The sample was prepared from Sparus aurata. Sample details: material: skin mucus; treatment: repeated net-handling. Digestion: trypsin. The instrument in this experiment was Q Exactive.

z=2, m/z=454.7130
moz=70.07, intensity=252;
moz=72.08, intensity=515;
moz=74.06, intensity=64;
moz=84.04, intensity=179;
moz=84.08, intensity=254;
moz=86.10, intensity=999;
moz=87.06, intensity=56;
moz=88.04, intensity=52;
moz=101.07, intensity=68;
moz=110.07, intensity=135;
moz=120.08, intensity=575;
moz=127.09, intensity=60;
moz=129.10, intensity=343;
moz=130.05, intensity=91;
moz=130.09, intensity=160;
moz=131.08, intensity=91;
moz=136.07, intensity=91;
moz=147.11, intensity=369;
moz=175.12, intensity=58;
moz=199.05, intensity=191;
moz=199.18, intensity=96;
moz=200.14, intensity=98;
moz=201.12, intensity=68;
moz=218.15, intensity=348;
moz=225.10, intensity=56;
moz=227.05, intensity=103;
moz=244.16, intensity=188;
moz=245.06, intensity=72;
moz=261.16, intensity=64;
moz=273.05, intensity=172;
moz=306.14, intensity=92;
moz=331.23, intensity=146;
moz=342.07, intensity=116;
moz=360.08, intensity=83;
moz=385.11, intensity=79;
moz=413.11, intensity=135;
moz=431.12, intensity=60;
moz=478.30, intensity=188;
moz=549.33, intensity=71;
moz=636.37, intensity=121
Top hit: C(pyrocam)ESAFLAK [0.75]
Observed mass: 907.411 Da
Assigned peaks: 147.11 (y1), 218.15 (y2), 331.23 (y3), 478.30 (y4), 549.33 (y5), 636.37 (y6), 273.05 (b2), 360.08 (b3), 431.12 (b4), 129.10 (y1-H2O), 130.09 (y1-NH3), 200.14 (y2-H2O), 201.12 (y2-NH3), 342.07 (b3-H2O), 413.11 (b4-H2O), 245.06 (a2), 261.16 (internal FL), 306.14 (internal SAF), 84.04 (Imm-E-H2O), 84.08 (Imm-K-NH3), 86.10 (Imm-L/I), 120.08 (Imm-F)